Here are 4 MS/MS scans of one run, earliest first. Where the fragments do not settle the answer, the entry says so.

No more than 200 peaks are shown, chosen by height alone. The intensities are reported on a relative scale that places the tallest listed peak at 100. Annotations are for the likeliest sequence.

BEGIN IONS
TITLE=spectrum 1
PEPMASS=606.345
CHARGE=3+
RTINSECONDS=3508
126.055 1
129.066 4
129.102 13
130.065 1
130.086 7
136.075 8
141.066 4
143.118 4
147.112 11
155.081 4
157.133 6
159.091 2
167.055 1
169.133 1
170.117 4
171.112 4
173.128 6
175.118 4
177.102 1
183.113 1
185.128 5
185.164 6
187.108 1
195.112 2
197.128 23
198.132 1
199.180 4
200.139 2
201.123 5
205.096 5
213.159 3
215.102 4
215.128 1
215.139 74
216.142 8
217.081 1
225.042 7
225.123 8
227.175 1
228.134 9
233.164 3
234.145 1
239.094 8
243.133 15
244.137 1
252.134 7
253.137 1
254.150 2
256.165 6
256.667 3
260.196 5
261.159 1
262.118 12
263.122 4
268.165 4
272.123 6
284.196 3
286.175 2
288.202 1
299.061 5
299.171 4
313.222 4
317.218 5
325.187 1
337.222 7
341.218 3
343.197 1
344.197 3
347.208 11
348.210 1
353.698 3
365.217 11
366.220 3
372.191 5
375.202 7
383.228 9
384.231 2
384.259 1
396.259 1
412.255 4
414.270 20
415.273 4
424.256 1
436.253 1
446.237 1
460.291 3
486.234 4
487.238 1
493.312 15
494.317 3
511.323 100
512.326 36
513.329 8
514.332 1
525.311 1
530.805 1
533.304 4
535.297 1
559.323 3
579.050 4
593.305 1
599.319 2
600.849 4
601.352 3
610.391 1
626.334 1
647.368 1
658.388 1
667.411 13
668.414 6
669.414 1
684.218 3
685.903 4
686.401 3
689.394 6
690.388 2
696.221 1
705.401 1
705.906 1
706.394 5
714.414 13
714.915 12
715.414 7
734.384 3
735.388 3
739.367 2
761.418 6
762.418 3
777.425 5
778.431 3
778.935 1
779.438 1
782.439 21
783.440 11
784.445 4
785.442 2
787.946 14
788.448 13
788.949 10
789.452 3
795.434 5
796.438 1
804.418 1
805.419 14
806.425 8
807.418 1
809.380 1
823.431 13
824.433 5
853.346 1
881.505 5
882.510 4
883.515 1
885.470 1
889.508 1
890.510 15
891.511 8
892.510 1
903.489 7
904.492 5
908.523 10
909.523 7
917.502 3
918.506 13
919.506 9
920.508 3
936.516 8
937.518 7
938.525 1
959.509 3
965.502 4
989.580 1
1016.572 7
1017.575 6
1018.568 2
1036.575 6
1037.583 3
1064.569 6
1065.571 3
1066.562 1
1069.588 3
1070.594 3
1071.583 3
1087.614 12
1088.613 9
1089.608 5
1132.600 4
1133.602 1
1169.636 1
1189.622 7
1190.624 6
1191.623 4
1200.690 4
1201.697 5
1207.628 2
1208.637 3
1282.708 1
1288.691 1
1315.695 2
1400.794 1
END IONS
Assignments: no assignments
Match: unidentified

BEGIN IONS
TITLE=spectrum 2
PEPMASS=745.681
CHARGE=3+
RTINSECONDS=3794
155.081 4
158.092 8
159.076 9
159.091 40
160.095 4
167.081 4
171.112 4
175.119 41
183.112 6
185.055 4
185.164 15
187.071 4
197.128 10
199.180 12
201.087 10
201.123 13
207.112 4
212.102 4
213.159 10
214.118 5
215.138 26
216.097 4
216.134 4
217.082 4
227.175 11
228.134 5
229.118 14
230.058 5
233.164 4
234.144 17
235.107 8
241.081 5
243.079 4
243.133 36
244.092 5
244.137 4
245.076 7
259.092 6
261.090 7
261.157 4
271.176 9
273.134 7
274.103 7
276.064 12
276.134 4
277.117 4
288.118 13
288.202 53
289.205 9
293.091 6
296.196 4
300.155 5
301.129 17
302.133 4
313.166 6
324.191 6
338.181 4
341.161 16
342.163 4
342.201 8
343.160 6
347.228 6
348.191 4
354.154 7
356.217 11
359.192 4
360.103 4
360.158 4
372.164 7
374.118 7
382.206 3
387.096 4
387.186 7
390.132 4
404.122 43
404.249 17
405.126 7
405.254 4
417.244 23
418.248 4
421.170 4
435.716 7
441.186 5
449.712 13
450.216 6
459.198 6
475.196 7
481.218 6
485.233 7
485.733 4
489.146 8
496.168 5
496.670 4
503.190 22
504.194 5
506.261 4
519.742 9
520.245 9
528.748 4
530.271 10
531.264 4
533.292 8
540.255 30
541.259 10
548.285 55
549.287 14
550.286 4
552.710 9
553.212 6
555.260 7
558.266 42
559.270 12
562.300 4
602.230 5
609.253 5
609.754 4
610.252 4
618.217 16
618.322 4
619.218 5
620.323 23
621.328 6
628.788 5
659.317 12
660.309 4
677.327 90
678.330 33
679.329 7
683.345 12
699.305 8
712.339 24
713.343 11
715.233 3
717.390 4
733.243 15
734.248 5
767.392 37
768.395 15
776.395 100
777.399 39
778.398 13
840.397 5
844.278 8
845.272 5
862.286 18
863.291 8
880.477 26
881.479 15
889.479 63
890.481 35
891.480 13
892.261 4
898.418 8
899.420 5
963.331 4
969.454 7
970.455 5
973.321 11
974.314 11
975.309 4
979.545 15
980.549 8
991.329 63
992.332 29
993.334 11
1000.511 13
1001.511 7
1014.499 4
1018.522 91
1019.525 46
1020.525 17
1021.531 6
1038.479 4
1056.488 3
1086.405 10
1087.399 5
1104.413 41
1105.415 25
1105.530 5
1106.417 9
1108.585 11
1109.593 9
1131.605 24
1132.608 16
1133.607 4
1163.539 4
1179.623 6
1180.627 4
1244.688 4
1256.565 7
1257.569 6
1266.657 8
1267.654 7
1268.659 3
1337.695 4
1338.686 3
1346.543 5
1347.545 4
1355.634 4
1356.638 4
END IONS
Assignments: 175.12 y1, 417.24 y3, 548.29 y4, 677.33 y5, 776.40 y6, 889.48 y7, 1018.52 y8, 1131.61 y9, 1244.69 y10, 276.06 b2, 404.12 b3, 503.19 b4, 618.22 b5, 733.24 b6, 862.29 b7, 991.33 b8, 1104.41 b9, 1346.54 b11, 158.09 y1-NH3, 530.27 y4-H2O, 531.26 y4-NH3, 659.32 y5-H2O, 1000.51 y8-H2O, 387.10 b3-NH3, 715.23 b6-H2O, 844.28 b7-H2O, 973.32 b8-H2O, 1086.41 b9-H2O, 475.20 a4, 963.33 a8, 185.16 int(LV-CO), 199.18 int(LI-CO), 201.12 int(VE-CO), 213.16 int(LV), 215.14 int(EL-CO), 216.10 int(DQ-CO), 217.08 int(DE-CO), 227.18 int(LI), 228.13 int(QV), 229.12 int(VE), 241.08 int(EE-H2O), 243.08 int(EM-H2O), 243.13 int(EL), 244.09 int(DQ), 245.08 int(DE), 259.09 int(EE), 261.09 int(EM), 324.19 int(ELV-H2O), 342.20 int(ELV), 343.16 int(DQV), 356.22 int(ELI), 360.10 int(DDE), 360.16 int(VEM), 374.12 int(DEE), 489.15 int(DDEE), 244.14 int(EL) iso1, 405.13 b3 iso1, 418.25 y3 iso1, 504.19 b4 iso1, 549.29 y4 iso1, 550.29 y4 iso2, 619.22 b5 iso1, 678.33 y5 iso1, 679.33 y5 iso2, 734.25 b6 iso1, 777.40 y6 iso1, 778.40 y6 iso2, 863.29 b7 iso1, 890.48 y7 iso1, 891.48 y7 iso2, 992.33 b8 iso1, 993.33 b8 iso2, 1001.51 y8-H2O iso1, 1019.53 y8 iso1, 1020.53 y8 iso2, 1021.53 y8 iso3, 1087.40 b9-H2O iso1, 1105.42 b9 iso1, 1106.42 b9 iso2, 1132.61 y9 iso1, 1133.61 y9 iso2, 1347.55 b11 iso1
Match: C(+57.02)DQVDDEELIELVEME(+14.02)VR (65%) or something unlisted (35%)

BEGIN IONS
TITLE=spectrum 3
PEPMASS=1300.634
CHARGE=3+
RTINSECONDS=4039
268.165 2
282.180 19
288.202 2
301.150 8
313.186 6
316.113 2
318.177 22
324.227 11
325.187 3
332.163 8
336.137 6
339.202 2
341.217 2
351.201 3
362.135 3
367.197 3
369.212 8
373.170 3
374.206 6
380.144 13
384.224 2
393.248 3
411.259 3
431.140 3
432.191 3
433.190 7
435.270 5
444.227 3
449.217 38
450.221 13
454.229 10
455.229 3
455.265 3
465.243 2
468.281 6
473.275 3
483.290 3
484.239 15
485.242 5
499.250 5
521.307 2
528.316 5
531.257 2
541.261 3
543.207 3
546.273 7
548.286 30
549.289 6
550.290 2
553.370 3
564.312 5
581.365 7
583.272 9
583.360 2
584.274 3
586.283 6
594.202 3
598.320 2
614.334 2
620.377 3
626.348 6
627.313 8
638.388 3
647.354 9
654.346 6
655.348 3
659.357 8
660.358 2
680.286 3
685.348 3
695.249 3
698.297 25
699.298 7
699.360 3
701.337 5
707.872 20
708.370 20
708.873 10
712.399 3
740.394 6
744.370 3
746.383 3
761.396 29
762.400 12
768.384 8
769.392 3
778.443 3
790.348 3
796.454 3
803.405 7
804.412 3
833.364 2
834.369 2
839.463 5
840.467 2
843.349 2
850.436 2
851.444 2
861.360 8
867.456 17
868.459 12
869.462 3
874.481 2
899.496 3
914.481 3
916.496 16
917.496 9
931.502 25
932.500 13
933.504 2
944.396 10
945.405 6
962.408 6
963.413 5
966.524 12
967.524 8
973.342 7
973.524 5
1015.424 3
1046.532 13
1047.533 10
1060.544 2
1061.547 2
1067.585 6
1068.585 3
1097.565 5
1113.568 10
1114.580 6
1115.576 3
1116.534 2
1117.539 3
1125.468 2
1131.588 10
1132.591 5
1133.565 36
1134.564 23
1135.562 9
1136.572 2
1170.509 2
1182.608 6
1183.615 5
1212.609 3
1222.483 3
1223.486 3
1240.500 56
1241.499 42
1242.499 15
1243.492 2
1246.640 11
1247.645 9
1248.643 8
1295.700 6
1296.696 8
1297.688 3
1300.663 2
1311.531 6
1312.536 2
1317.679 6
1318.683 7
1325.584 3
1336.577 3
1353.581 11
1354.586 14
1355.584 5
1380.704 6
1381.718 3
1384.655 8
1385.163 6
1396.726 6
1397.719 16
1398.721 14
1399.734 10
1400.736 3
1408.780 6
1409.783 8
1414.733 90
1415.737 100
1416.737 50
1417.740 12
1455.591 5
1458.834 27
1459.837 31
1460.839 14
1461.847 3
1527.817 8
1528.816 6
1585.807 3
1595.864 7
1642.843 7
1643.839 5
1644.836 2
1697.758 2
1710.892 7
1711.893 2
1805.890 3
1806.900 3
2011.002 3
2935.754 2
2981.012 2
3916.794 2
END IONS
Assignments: 318.18 y3, 449.22 y4, 548.29 y5, 647.35 y6, 761.40 y7, 874.48 y8, 931.50 y9, 1046.53 y10, 1133.57 y11, 1246.64 y12, 1317.68 y13, 1414.73 y14, 707.87 y14^2+, 1527.82 y15, 1642.84 y16, 336.14 b3, 433.19 b4, 546.27 b5, 659.36 b6, 746.38 b7, 803.41 b8, 916.50 b9, 973.52 b10, 1060.54 b11, 1131.59 b12, 301.15 y3-NH3, 432.19 y4-NH3, 531.26 y5-NH3, 744.37 y7-NH3, 914.48 y9-NH3, 1116.53 y11-NH3, 1396.73 y14-H2O, 1397.72 y14-NH3, 699.36 y14-NH3^2+, 1113.57 b12-H2O, 268.17 int(PGI), 282.18 int(IPA), 313.19 int(NVV), 316.11 int(GEE), 324.23 int(PIL), 325.19 int(PGIG), 339.20 int(APGI), 362.14 int(DYT-H2O), 369.21 int(PALS), 373.17 int(LSDG), 380.14 int(DYT), 384.22 int(GINV), 411.26 int(PILS), 431.14 int(GEED), 444.23 int(NVVM), 454.23 int(PGIGE), 455.27 int(MPIL), 468.28 int(PILSG), 484.24 int(PALSD), 541.26 int(PALSDG), 543.21 int(DYTY), 581.37 int(PILSGI), 583.27 int(PGIGEE), 450.22 y4 iso1, 455.23 int(PGIGE) iso1, 485.24 int(PALSD) iso1, 549.29 y5 iso1, 550.29 y5 iso2, 584.27 int(PGIGEE) iso1, 660.36 b6 iso1, 708.37 y14^2+ iso1, 708.87 y14^2+ iso2, 762.40 y7 iso1, 804.41 b8 iso1, 917.50 b9 iso1, 932.50 y9 iso1, 933.50 y9 iso2, 1047.53 y10 iso1, 1061.55 b11 iso1, 1114.58 b12-H2O iso1, 1115.58 b12-H2O iso2, 1117.54 y11-NH3 iso1, 1132.59 b12 iso1, 1134.56 y11 iso1, 1135.56 y11 iso2, 1136.57 y11 iso3, 1247.65 y12 iso1, 1248.64 y12 iso2, 1318.68 y13 iso1, 1398.72 y14-NH3 iso1, 1399.73 y14-NH3 iso2, 1400.74 y14-NH3 iso3, 1415.74 y14 iso1, 1416.74 y14 iso2, 1417.74 y14 iso3, 1528.82 y15 iso1, 1643.84 y16 iso1, 1644.84 y16 iso2
Match: GFMPILSGIGSAPGIGEEDYTYDIPALSDGINVVMNGK as its M+2 isotope (99%)

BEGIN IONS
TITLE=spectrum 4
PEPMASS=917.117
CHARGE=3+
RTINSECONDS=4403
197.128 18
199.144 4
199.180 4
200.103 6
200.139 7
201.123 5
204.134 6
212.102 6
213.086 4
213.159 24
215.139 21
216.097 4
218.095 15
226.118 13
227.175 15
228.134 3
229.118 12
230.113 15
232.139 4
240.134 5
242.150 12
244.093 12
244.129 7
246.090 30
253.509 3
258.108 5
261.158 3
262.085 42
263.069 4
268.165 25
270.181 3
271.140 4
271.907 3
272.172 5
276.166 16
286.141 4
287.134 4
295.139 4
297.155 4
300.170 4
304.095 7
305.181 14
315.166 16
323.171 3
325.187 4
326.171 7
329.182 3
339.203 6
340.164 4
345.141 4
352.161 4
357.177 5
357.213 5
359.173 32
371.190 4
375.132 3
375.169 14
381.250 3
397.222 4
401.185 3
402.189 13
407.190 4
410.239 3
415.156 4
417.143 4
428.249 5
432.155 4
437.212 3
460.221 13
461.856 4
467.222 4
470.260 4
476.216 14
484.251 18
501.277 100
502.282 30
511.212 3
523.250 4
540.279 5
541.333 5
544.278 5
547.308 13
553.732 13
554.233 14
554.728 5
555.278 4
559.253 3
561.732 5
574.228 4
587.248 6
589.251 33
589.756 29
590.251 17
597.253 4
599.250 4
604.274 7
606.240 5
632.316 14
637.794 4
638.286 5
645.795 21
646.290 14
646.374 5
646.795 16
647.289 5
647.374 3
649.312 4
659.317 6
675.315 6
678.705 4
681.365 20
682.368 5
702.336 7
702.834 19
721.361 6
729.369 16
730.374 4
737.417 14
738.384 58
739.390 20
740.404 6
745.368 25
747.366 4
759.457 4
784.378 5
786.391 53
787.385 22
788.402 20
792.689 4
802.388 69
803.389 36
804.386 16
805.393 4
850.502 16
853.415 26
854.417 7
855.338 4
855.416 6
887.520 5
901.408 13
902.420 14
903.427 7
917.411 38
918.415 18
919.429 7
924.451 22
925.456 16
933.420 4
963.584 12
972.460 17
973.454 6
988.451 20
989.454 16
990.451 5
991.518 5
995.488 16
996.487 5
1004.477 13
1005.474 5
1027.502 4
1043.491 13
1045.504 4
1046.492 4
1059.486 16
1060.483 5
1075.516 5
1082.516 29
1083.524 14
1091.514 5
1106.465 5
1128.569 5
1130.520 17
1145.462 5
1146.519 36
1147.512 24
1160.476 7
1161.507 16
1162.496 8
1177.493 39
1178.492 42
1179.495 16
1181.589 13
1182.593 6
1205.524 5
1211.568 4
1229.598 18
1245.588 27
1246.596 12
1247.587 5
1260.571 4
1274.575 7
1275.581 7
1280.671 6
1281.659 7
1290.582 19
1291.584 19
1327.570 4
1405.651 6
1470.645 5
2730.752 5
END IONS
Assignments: 276.17 y2, 501.28 y4, 632.32 y5, 788.40 y7, 1004.48 y9, 1075.52 y10, 262.09 b2, 375.17 b3, 476.22 b4, 604.27 b6, 675.32 b7, 1106.47 b11, 1177.49 b12, 1290.58 b13, 484.25 y4-NH3, 540.28 b6-CH4SO, 587.25 b6-NH3, 1160.48 b12-NH3, 200.10 int(GAA), 212.10 int(TGA-H2O), 226.12 int(AAT-H2O), 230.11 int(TGA), 242.15 int(GAI), 244.09 int(DGA), 244.13 int(AAT), 270.18 int(VVA), 271.14 int(AAQ), 304.10 int(MDG), 345.14 int(ATDG), 357.18 int(DGAI), 375.13 int(QMD), 432.16 int(QMDG), 502.28 y4 iso1, 1005.47 y9 iso1, 1178.49 b12 iso1, 1179.50 b12 iso2, 1291.58 b13 iso1
Match: NM(+15.99)ITGAAQMDGAILVVAATDGVMPQTR as its M+2 isotope (90%)

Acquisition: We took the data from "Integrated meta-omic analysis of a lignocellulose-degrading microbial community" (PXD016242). The sample: organism: SEM1b microbial consortium (Ruminiclostridium thermocellum, Coprothermobacter proteolyticus, Methanothermobacter thermautotrophicus and others); material: cells from culture; medium: spruce cellulose medium; time: 18 h. Proteolytic enzyme: trypsin. Run on Q Exactive, fragmented with HCD.